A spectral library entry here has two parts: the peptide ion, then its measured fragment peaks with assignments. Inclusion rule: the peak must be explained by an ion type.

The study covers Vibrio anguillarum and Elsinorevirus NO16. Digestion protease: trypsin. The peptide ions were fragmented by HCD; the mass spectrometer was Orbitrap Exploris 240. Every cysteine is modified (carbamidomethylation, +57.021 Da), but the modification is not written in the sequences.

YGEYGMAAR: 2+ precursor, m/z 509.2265
102.055	0.135 (Imm-E);
136.076	1.000 (Imm-Y);
158.093	0.098 (y1-NH3);
175.119	0.205 (y1);
187.072	0.055 (int. GE);
193.098	0.105 (a2);
221.092	0.168 (b2);
317.196	0.055 (y3);
350.136	0.051 (b3);
505.254	0.181 (y5);
668.323	0.117 (y6);
854.385	0.153 (y8)
How sure: 99%

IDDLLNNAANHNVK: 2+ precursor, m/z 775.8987
110.071	0.086 (Imm-H);
129.102	0.149 (y1-H2O);
147.113	0.130 (y1);
201.124	0.171 (a2);
229.118	0.140 (b2);
252.110	0.080 (int. NH);
344.145	1.000 (b3);
360.225	0.077 (y3);
429.233	0.134 (a4);
457.226	0.136 (b4);
497.280	0.133 (y4);
682.359	0.127 (y6);
753.395	0.164 (y7);
867.443	0.131 (y8);
964.456	0.182 (y9-NH3);
981.481	0.324 (y9);
1077.543	0.082 (y10-NH3);
1094.572	0.216 (y10)
How sure: 99%

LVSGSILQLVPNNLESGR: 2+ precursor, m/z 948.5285
175.119	0.037 (y1);
185.165	0.115 (a2);
201.124	0.046 (int. SI);
213.159	0.121 (b2);
214.082	0.042 (int. SGS-H2O);
215.138	0.107 (int. LE-CO);
232.093	0.048 (int. SGS);
242.150	0.073 (int. LQ);
243.133	0.154 (int. LE);
319.171	0.098 (y3);
345.176	0.102 (int. SGSI);
355.233	0.080 (int. ILQ);
416.251	0.033 (a5);
426.235	0.080 (b5-H2O);
444.245	0.078 (b5);
448.213	0.045 (y4);
529.336	0.053 (a6);
539.318	0.084 (b6-H2O);
557.333	0.078 (b6);
675.342	0.088 (y6);
780.457	0.033 (b8-H2O);
798.473	0.063 (b8);
869.410	0.090 (y8-NH3);
886.436	1.000 (y8);
911.555	0.050 (b9);
985.506	0.339 (y9);
1098.588	0.259 (y10);
1209.620	0.065 (y11-NH3);
1226.649	0.273 (y11);
1339.735	0.238 (y12);
1340.732	0.304 (y12 M+1);
1683.892	0.038 (y16);
1684.881	0.046 (y16 M+1)
How sure: 99%